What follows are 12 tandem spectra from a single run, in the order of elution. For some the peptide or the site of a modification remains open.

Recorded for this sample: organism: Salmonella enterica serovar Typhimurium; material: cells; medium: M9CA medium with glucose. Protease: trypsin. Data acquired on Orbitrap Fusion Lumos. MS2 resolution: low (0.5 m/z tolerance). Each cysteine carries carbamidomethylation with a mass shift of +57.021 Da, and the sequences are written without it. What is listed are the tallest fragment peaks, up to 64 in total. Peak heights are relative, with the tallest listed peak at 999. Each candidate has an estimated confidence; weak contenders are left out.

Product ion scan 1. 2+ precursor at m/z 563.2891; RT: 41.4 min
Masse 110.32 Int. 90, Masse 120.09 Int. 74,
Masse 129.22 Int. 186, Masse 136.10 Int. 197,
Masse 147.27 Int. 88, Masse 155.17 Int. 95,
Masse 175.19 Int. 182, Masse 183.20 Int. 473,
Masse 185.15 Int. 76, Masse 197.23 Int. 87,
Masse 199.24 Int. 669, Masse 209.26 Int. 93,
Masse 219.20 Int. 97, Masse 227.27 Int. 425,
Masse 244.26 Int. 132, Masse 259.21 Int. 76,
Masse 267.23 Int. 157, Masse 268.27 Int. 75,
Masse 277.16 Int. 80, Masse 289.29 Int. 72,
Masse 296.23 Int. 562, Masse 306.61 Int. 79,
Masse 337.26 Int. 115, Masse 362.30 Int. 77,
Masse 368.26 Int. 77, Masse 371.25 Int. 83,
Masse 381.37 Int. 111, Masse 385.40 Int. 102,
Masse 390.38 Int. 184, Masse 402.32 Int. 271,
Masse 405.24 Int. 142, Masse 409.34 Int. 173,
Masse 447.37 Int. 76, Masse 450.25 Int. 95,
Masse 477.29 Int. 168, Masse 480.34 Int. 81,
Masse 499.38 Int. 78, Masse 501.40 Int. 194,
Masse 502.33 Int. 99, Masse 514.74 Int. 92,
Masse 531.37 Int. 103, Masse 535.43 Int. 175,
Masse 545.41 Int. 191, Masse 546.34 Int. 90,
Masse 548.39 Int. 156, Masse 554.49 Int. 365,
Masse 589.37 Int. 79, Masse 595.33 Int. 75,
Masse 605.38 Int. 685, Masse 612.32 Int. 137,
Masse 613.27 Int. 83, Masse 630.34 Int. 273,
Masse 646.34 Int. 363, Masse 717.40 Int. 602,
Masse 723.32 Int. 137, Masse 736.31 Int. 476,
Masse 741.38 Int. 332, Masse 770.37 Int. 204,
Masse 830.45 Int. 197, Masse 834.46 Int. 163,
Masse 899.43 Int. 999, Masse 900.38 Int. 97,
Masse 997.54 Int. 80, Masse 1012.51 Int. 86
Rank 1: IIYMGAGTSGR, likely; or LIYMGAGTSGR, unlikely
Mass alone cannot separate the I and L versions.
Peak annotations for the first candidate: 175.19 = y1 | 477.29 = y5 | 548.39 = y6 | 605.38 = y7 | 736.31 = y8 | 899.43 = y9 | 450.25 = y9++ | 1012.51 = y10 | 227.27 = b2 | 390.38 = b3 | 402.32 = y4-H2O | 209.26 = b2-H2O | 199.24 = a2 | 362.30 = a3 | 554.49 = parent-H2O++ | 136.10 = imm Y | 900.38 = y9 M+1

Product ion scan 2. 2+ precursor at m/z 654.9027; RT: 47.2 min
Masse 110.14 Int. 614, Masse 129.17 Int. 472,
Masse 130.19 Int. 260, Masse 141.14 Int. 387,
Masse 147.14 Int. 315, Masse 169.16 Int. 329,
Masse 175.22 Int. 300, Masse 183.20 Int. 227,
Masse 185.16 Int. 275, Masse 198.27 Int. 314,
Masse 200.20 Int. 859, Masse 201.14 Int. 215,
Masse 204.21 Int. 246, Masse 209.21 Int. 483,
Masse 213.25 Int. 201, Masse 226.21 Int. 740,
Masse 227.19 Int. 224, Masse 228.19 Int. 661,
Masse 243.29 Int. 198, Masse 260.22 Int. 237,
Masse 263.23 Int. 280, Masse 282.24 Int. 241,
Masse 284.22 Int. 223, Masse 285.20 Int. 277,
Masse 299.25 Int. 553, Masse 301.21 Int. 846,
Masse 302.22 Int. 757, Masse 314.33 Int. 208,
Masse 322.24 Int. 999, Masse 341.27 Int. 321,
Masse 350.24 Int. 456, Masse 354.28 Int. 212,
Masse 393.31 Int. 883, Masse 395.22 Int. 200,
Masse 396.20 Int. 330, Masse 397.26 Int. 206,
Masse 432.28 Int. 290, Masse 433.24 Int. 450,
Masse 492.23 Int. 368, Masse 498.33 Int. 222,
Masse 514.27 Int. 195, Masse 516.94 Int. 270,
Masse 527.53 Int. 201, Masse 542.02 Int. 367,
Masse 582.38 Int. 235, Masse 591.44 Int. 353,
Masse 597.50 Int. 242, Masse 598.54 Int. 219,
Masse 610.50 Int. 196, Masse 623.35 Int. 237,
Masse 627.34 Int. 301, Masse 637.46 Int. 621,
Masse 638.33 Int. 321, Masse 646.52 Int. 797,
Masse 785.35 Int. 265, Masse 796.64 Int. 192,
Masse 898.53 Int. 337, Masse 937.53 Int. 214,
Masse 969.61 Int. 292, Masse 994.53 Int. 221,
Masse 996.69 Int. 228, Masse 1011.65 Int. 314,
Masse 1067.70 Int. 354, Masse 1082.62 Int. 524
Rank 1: ARLEQIPQILK, unlikely
Peak annotations: 147.14 = y1 | 260.22 = y2 | 228.19 = b2 | 341.27 = b3 | 129.17 = y1-H2O | 200.20 = a2

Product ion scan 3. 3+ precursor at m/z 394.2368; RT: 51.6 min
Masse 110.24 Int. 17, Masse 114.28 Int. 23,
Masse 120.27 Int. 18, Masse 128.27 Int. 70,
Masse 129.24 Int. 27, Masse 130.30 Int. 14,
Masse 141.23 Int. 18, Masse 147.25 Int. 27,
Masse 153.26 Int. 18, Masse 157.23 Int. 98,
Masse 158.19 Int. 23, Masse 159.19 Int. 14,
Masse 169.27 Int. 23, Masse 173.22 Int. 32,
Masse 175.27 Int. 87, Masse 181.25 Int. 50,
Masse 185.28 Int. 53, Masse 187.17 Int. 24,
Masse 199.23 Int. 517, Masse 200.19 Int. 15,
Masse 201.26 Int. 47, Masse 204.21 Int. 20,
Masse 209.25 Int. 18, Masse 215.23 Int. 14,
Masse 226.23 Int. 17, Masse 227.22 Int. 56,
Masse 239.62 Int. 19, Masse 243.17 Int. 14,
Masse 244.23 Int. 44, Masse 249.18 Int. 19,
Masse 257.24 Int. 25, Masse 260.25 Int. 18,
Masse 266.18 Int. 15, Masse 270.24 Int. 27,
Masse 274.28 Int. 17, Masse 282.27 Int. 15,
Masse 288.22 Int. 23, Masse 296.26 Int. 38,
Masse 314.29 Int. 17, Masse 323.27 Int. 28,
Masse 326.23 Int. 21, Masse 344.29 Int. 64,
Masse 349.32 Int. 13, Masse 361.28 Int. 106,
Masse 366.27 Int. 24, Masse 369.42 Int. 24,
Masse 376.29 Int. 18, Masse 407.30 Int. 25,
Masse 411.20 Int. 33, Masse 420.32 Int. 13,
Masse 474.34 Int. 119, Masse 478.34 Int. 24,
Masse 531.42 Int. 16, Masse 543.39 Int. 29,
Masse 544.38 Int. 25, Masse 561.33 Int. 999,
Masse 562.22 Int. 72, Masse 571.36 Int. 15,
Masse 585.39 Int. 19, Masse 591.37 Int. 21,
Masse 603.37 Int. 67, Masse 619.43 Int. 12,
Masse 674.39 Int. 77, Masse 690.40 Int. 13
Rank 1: unknown

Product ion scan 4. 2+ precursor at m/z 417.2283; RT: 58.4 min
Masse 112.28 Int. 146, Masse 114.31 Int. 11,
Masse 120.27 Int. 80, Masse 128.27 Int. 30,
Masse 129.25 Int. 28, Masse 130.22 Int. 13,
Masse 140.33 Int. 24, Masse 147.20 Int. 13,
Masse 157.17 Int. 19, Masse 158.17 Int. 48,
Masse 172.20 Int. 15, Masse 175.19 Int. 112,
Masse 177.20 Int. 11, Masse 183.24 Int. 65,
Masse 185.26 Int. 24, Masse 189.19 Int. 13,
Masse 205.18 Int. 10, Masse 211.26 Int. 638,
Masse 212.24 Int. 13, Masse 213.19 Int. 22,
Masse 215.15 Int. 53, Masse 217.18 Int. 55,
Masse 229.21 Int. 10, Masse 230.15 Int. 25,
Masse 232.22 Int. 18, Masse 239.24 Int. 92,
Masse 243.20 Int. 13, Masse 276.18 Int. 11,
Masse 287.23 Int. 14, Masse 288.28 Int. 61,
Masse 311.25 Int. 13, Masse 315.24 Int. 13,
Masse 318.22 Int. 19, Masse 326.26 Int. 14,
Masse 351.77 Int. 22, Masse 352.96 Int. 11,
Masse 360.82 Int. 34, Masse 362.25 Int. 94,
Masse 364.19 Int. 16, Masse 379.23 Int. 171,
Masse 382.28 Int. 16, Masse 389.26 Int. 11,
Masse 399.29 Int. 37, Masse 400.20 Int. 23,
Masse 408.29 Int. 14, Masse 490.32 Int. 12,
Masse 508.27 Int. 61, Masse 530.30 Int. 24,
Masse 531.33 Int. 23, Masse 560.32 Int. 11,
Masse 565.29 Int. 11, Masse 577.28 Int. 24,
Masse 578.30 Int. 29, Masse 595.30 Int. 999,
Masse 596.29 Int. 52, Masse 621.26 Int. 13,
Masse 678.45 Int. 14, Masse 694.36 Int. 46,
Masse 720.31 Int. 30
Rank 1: none found

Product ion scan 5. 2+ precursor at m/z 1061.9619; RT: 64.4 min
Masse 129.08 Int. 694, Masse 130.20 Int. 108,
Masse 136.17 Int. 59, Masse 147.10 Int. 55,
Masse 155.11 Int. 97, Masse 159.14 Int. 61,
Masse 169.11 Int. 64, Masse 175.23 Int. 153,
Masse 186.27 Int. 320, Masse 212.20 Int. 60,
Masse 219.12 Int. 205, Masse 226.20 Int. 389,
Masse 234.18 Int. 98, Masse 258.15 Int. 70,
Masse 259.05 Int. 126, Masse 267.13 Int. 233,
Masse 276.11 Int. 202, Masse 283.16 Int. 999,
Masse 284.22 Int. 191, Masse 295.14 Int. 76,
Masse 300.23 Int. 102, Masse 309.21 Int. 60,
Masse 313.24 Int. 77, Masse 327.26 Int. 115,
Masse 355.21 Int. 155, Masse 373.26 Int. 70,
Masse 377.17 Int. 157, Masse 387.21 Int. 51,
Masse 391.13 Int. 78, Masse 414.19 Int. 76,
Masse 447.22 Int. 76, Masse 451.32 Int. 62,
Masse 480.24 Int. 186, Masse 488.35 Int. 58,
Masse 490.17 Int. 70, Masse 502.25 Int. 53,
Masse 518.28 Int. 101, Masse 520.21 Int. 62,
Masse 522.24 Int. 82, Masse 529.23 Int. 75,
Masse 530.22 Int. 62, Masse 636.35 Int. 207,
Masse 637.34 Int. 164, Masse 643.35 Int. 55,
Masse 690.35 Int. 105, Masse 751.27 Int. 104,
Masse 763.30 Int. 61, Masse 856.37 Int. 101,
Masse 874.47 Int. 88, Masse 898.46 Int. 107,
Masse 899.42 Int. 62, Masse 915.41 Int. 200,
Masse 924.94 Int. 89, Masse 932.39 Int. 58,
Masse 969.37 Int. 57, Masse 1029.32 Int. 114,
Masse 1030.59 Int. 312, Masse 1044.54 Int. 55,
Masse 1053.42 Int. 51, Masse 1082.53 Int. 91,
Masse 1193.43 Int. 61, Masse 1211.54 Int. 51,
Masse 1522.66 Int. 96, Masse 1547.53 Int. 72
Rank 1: YMPGKPAWYMFDNCQSK, probable
Molecular formula: C96H135N23O26S3 | Backbone bonds with an ion: 8 of 16
Peak annotations: 147.10 = y1 | 234.18 = y2 | 522.24 = y4 | 636.35 = y5 | 751.27 = y6 | 898.46 = y7 | 1029.32 = y8 | 295.14 = b2 | 129.08 = y1-H2O | 267.13 = a2 | 159.14 = imm W | 899.42 = y7 M+1

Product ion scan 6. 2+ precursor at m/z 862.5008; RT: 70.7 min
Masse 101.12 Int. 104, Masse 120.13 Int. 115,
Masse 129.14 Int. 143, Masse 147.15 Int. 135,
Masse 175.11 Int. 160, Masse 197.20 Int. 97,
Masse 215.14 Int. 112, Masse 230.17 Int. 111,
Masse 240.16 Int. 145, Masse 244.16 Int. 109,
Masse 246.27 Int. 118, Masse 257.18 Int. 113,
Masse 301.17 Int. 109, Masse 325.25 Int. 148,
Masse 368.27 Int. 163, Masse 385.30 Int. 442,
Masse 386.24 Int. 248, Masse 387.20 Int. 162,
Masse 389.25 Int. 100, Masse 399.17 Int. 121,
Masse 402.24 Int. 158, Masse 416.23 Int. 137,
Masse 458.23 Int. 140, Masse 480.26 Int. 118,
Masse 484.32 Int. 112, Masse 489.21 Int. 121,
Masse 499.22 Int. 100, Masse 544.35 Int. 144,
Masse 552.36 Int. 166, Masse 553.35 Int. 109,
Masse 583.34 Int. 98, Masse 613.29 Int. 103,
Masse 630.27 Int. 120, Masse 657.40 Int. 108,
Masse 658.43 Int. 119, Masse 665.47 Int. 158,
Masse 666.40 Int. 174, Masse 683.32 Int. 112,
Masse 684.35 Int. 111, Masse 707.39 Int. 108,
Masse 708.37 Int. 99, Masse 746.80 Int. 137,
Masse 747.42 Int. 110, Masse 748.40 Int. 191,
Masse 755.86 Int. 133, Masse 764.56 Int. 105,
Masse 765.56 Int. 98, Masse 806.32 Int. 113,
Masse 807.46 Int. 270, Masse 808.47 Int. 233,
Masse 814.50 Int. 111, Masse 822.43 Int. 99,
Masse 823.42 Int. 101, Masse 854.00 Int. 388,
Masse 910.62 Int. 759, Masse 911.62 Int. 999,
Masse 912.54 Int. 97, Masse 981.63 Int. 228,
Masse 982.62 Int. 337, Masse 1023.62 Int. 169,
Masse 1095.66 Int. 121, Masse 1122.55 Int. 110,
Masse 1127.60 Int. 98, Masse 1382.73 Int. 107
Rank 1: VAVDTAKKPRNSGRPK, likely
Peak annotations: 147.15 = y1 | 244.16 = y2 | 544.35 = y5 | 658.43 = y6 | 814.50 = y7 | 911.62 = y8 | 385.30 = b4 | 910.62 = b9 | 129.14 = y1-H2O | 458.23 = a5 | 657.40 = a7 | 912.54 = y8 M+1

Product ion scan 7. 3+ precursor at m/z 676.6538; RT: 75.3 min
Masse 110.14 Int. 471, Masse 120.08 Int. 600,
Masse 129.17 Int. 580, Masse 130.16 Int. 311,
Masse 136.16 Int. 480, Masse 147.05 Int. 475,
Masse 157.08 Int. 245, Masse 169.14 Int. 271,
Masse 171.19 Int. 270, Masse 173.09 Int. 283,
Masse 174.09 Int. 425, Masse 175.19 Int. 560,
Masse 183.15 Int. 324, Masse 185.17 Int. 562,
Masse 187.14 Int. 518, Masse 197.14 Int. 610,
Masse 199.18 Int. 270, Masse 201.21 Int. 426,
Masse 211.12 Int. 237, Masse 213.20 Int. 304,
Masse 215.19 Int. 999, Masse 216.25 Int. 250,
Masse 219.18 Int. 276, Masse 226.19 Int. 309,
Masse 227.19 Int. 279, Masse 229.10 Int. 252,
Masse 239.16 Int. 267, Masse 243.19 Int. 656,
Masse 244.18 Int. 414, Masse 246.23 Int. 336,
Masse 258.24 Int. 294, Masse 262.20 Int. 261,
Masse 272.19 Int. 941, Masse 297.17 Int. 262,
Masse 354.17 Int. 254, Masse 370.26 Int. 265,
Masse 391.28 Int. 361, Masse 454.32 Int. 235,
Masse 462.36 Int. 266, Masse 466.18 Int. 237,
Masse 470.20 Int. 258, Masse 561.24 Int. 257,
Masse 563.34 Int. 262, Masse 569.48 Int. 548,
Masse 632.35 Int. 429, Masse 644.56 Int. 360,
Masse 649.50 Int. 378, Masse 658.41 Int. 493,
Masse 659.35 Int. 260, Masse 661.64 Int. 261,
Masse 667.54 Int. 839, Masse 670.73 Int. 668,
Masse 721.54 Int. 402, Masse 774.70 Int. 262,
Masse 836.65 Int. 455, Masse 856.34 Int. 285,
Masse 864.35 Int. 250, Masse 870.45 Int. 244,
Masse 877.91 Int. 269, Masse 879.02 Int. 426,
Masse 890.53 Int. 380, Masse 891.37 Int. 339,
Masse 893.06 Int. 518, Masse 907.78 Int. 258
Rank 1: DPSWLNSEPAELAMNTPR, unlikely
Peak annotations: 175.19 = y1 | 272.19 = y2 | 466.18 = y8++ | 658.41 = y12++ | 213.20 = b2 | 879.02 = b16++ | 157.08 = y1-H2O | 470.20 = y4-NH3 | 185.17 = a2

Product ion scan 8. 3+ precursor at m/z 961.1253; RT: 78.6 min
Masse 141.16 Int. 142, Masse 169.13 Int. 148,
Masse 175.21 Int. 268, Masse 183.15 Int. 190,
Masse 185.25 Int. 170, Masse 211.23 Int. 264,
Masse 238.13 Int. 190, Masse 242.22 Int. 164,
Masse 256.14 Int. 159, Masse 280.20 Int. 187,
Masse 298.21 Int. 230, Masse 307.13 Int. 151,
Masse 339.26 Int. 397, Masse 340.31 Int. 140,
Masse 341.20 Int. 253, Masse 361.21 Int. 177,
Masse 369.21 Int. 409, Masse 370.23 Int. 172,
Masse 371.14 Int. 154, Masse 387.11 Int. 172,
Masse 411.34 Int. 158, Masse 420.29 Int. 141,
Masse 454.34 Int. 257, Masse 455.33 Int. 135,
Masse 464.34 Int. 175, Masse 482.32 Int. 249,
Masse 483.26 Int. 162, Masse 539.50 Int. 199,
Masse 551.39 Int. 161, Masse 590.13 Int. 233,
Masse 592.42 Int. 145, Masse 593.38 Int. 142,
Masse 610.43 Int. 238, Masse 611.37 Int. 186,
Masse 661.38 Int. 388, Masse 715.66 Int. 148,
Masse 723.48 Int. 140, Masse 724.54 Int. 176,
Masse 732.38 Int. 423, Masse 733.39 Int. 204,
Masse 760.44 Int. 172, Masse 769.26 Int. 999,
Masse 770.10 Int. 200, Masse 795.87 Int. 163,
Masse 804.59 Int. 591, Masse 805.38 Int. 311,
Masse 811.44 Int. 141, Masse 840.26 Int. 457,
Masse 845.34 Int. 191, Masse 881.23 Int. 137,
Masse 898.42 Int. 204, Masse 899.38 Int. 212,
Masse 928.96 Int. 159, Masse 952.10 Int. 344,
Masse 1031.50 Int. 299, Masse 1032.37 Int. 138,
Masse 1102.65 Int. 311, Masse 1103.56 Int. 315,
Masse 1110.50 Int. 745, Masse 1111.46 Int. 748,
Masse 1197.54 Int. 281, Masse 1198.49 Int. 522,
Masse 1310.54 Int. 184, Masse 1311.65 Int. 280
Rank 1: no reliable match

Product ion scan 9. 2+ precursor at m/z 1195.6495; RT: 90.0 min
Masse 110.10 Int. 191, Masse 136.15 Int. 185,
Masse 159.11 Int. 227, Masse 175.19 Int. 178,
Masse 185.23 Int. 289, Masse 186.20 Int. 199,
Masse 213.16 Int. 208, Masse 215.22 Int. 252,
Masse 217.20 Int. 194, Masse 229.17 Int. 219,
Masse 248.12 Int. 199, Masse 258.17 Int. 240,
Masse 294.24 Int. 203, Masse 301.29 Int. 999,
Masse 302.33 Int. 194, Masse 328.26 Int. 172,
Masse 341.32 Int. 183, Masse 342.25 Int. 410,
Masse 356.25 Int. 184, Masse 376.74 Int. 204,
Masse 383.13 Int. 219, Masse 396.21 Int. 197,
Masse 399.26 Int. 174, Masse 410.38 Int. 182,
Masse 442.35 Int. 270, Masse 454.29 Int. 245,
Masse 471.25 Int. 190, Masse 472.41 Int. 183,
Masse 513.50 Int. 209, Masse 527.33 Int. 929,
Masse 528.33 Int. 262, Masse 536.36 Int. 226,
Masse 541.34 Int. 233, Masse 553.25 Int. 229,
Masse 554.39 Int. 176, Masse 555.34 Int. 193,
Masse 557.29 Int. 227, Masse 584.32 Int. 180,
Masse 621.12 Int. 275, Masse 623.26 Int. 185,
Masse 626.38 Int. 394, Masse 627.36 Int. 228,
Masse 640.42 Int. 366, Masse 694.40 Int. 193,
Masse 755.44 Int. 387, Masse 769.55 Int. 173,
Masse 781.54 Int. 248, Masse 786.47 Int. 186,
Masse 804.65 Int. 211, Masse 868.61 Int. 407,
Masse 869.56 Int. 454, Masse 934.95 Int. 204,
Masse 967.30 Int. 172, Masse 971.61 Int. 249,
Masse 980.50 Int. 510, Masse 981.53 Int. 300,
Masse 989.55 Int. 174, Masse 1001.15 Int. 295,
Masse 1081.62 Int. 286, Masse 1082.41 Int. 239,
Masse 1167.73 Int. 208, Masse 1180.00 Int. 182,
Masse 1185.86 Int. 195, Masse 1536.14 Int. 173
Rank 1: no peptide assigned

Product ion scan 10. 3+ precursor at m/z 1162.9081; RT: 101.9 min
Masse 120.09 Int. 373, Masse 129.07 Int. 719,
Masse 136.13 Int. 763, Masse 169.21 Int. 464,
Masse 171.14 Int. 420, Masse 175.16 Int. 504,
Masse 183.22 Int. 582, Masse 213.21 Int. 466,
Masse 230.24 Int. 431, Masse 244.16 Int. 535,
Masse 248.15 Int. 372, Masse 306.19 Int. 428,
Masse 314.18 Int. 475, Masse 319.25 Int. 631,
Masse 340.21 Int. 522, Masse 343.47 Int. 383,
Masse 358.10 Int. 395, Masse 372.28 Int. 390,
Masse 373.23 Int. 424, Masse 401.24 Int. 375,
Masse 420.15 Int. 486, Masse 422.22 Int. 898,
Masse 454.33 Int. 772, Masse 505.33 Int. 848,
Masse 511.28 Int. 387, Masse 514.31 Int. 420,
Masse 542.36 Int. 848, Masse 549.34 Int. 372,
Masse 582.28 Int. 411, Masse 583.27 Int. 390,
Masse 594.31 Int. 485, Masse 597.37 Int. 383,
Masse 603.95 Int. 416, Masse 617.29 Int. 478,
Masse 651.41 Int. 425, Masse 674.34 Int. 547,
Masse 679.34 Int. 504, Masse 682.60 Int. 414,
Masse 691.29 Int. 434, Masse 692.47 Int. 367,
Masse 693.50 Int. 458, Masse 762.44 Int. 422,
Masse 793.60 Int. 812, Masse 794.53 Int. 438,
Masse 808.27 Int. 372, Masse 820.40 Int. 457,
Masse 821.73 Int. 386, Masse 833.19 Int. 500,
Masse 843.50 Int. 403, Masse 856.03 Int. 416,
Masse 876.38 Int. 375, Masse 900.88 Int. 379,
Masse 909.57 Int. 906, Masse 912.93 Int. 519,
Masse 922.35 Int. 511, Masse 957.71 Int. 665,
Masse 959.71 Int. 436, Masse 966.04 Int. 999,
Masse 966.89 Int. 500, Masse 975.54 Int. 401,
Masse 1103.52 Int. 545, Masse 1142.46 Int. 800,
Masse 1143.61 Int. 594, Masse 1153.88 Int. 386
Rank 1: no peptide assigned

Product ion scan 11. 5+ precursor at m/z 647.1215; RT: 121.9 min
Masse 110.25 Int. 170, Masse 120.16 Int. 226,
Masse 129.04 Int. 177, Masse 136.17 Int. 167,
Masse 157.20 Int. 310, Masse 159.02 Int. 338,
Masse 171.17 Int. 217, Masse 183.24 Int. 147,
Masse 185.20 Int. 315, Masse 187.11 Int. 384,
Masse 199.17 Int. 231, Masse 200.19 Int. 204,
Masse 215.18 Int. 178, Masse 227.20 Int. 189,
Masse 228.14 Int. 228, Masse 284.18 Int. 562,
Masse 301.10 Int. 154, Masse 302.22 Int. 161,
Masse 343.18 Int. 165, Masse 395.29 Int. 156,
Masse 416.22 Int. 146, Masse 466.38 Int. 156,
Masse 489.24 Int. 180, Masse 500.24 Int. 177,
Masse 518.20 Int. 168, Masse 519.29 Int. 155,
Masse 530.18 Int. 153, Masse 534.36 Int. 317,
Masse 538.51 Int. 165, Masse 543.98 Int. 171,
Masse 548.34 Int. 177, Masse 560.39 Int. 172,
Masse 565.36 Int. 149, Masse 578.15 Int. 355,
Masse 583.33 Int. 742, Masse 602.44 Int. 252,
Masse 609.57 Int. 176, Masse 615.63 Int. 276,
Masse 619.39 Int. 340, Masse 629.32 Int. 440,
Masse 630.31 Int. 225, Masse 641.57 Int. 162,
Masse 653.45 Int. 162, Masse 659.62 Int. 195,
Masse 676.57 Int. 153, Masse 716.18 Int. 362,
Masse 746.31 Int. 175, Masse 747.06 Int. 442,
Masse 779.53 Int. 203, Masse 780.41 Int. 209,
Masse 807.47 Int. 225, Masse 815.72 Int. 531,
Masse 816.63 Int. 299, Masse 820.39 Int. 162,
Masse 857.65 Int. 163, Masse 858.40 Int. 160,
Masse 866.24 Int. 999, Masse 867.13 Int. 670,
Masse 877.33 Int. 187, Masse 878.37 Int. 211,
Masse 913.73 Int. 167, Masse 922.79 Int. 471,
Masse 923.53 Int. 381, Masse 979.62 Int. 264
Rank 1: unidentified

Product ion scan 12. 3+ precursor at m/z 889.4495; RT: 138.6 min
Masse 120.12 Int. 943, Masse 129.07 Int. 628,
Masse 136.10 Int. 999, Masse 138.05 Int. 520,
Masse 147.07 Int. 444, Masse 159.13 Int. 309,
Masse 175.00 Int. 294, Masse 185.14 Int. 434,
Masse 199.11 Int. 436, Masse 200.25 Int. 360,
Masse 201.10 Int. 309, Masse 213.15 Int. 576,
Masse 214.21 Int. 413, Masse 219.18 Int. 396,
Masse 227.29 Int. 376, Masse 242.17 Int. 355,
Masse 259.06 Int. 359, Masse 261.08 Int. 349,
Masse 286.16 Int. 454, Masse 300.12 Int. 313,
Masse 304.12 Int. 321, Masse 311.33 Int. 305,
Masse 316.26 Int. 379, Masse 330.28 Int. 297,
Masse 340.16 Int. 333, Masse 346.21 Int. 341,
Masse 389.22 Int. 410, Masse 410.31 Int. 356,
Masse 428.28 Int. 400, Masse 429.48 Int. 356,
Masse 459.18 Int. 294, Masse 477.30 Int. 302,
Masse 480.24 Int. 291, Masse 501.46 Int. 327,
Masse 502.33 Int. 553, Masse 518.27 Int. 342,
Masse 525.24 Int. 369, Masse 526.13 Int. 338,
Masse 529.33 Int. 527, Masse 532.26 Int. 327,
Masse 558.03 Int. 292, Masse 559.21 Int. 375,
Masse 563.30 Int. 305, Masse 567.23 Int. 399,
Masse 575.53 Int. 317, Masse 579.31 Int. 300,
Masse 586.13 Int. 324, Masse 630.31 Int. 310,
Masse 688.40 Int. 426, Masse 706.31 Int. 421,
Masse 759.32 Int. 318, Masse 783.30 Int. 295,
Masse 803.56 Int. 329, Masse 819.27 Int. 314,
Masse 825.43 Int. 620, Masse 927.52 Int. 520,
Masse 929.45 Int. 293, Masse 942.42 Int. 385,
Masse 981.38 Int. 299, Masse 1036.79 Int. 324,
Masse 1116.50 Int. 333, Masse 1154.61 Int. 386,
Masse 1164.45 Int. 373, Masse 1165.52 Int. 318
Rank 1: none found